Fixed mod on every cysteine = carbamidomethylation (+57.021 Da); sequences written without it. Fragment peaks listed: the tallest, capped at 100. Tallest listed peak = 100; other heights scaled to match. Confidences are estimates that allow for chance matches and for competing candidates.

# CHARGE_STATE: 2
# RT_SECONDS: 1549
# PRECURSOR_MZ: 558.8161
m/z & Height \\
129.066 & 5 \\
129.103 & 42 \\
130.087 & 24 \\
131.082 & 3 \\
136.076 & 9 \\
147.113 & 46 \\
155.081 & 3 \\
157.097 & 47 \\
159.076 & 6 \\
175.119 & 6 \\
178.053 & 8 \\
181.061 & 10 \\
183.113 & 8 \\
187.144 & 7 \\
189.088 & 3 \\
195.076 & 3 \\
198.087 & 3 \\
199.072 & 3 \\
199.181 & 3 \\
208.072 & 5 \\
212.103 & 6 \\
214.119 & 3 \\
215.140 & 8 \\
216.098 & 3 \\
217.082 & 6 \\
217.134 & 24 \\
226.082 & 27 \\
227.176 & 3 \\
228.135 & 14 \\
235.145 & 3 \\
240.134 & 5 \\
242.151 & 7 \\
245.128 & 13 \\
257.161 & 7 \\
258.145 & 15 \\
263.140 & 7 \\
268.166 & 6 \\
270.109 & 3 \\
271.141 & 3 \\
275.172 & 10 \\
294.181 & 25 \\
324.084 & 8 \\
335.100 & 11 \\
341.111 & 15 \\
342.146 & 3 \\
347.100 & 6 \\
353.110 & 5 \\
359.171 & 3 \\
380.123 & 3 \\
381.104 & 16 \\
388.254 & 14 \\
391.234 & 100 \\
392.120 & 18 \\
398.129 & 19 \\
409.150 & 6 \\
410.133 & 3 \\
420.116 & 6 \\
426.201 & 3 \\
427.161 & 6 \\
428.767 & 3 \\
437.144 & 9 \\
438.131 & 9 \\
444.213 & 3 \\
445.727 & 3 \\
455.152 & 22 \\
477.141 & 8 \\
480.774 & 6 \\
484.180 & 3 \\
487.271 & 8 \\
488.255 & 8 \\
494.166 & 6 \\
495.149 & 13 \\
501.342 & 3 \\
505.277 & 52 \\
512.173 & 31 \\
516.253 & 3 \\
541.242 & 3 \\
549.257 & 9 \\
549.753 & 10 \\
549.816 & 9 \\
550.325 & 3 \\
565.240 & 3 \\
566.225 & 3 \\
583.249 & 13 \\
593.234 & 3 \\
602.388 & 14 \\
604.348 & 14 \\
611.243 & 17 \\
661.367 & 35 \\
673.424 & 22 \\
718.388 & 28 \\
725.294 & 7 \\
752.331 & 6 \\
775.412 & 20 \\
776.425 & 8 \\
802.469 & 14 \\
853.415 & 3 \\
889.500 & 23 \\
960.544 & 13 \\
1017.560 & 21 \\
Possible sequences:
  VGASEATLLQK 99%
Molecular formula: C48H85N13O17; Matched intensity: 30%; Backbone bonds with an ion: 10 of 10; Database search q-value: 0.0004; Protein match: Large ribosomal subunit protein uL10 (rplp0, P22685); Species: Dictyostelium discoideum; Precursor neutral mass: 1115.618 Da; Order taken from the database: none
Labelled peaks: {"b2": 157.097, "y1": 147.113, "a2": 129.103, "y1-NH3": 130.087, "y8": 889.500, "y6": 673.424, "y10": 1017.560, "y2-NH3": 258.145, "y7": 802.469, "y5": 602.388, "b3": 228.135, "y3": 388.254, "y9": 960.544, "y2": 275.172, "prec-H2O²⁺": 549.816, "y2-H2O": 257.161, "y9²⁺": 480.774, "internal GAS-H2O": 198.087, "y4": 501.342, "b5": 444.213, "internal GAS": 216.098, "b5-H2O": 426.201}

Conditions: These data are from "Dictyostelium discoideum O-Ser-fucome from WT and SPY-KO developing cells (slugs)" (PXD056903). Sample: Dictyostelium discoideum. Experimental condition: strain: AX3; genotype: wild type; treatment: immunoprecipitation with anti-O-Ser-fucose antibody; extract: anti-FOS immunoprecipitate. Proteolytic enzyme: trypsin. Instrument and fragmentation method: Q Exactive Plus, HCD.